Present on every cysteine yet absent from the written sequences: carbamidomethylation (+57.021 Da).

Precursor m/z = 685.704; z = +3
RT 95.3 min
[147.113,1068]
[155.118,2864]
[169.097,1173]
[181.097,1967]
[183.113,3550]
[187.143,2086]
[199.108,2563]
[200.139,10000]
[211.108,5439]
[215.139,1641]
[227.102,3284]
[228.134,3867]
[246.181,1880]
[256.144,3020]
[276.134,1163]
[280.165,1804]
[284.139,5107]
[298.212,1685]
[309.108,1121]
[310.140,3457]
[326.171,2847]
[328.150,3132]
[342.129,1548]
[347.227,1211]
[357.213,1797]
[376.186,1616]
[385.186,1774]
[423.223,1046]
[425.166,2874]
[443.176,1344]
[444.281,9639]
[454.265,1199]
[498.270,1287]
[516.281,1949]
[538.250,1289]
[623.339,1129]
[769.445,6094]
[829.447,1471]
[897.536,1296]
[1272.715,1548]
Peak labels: y_1 (147.113), PT-H2O internal (181.097), TI-CO internal (187.143), PT internal (199.108), a_2 (200.139), b_2-NH3 (211.108), TI internal (215.139), PE internal (227.102), b_2 (228.134), y_2 (246.181), PET-H2O internal (310.140), LDP internal (326.171), PET internal (328.150), DPE internal (342.129), y_3 (347.227), DLK internal (357.213), IFD internal (376.186), PLDP internal (423.223), DPET internal (443.176), y_4 (444.281), DLKP internal (454.265), PLDPTV internal (623.339), y_7 (769.445), y_8 (897.536), y_11 (1272.715)
Rank 1: NLDPETIFDLKPLDPTVK, probability 90%
Mods: none | Monoisotopic mass: 2054.0936 Da | Bonds covered: 8 of 17 | Protein match: NADPH--cytochrome P450 reductase (NCP1, P16603) | Organism: Saccharomyces cerevisiae

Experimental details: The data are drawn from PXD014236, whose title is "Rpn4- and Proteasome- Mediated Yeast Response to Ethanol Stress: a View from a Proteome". The sample was obtained from Saccharomyces cerevisiae. Recorded for this sample: medium: YPD. Cleavage enzyme: trypsin. The instrument used was Q Exactive HF.